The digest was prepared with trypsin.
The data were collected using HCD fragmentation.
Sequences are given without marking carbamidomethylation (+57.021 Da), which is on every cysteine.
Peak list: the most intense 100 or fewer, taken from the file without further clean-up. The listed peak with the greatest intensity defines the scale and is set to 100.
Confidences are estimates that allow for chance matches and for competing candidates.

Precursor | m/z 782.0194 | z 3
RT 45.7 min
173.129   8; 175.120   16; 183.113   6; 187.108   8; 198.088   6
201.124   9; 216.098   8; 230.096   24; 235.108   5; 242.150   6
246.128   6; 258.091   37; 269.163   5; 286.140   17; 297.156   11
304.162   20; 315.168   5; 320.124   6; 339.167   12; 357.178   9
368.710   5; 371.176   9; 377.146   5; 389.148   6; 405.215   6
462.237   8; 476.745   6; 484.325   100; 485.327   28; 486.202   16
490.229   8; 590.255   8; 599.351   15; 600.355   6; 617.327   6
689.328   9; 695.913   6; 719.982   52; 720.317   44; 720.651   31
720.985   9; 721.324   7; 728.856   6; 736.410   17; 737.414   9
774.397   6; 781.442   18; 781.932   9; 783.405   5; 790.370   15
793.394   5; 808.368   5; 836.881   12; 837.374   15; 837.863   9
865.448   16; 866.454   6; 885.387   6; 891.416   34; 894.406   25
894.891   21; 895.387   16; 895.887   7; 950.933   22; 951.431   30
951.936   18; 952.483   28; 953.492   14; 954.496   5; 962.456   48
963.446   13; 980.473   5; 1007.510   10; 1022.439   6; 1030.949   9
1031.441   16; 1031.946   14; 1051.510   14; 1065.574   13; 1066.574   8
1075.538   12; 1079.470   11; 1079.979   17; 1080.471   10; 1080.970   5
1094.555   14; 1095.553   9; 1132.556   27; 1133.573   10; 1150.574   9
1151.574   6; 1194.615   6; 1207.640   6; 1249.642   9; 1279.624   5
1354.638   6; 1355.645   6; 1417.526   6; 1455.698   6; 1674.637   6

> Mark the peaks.
175.120 y1, 187.108 b2, 286.140 internal-LDG, 368.710 y6^2, 371.176 internal-PCL, 389.148 internal-CLD, 476.745 y8^2, 484.325 y4, 485.327 y4+i, 486.202 internal-PCLD, 599.351 y5, 600.355 y5+i, 719.982 y18^3, 720.317 y18^3+i, 720.651 y18^3+2i, 720.985 y18^3+3i, 736.410 y6, 737.414 y6+i, 808.368 y13^2, 836.881 y14^2, 865.448 y7, 866.454 y7+i, 885.387 y15-H2O^2, 950.933 y16^2, 951.431 y16^2+i, 951.936 y16^2+2i, 952.483 y8, 953.492 y8+i, 954.496 y8+2i, 1022.439 y17-NH3^2, 1030.949 y17^2, 1065.574 y9, 1066.574 y9+i, 1079.470 y18^2, 1079.979 y18^2+i, 1080.471 y18^2+2i, 1080.970 y18^2+3i, 1194.615 y10, 1354.638 y11, 1355.645 y11+i, 1455.698 y12

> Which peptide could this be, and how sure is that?
SVPCLDGCTCELSEHDPVIR 99%